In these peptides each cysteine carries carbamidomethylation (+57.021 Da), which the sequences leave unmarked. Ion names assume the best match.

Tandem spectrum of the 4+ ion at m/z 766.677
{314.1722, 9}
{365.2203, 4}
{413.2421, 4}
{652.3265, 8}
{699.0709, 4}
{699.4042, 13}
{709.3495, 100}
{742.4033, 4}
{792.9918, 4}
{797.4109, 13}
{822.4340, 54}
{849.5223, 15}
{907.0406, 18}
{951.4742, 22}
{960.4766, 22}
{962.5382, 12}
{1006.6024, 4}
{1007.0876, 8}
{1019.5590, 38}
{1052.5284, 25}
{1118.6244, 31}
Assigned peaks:
- 365.22: y3
- 652.33: y6
- 709.35: y7
- 822.43: y8
- 951.47: y9
- 1052.53: y10
- 792.99: b14++
- 849.52: b15++
- 907.04: b16++
- 1006.60: b18++
- 962.54: b17-NH3++
Peptide matches:
1) LVLRPLLASHKQDIIDQATEIGTADFAK, 0.90
Formula: C137H227N37O42
Monoisotopic mass: 3062.6764 Da
Source protein: tRNA sulfurtransferase (thiI, Q88CY4)
Species: Pseudomonas putida
Observed mass: 3062.679 Da

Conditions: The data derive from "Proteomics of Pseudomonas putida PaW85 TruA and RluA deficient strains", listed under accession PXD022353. Species sampled: Pseudomonas putida KT2440. Conditions of this sample: strain: PaW85 (KT2440 isogenic); material: whole cells; genotype: wild type; medium: M9 glucose + casamino acids; time: mid-log phase. Proteolytic enzyme: trypsin. The spectra were recorded on LTQ Orbitrap XL.